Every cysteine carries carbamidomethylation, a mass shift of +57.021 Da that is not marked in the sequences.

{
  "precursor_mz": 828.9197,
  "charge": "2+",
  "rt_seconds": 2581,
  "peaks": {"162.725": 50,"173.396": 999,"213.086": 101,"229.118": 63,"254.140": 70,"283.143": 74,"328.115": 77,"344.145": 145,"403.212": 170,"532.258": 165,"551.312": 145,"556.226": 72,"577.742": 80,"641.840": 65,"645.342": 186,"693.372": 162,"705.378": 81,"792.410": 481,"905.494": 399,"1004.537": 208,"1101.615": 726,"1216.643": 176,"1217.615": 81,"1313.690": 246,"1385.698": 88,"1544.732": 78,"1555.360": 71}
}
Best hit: IDDPDPVLFLEPMR
Probability: 0.99
Mods: none
Calculated monoisotopic mass: 1655.8229 Da
Bond coverage: 9 of 13
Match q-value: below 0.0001
From protein: Pyruvate dehydrogenase E1 component subunit beta (pdhB, A0A0D8FUC0)
Organism: Ferrimicrobium acidiphilum
Assigned peaks:
ion	m/z
y9	1101.62
y6	792.41
y7	905.49
y11	1313.69
y5	645.34
y10	1216.64
y3	403.21
y4	532.26
b3	344.15
y9^2+	551.31
internal-DP	213.09
internal-DDP	328.12
b5	556.23
b2	229.12

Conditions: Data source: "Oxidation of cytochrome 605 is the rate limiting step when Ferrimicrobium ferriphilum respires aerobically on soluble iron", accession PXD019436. The biological source of the sample is Ferrimicrobium acidiphilum DSM 19497. Recorded for this sample: run type: fraction series; strain: DSM 19497; material: cells; fraction: basic reverse phase fraction 08. Enzyme used for proteolysis: trypsin. How were the spectra acquired? On Orbitrap Fusion, using HCD.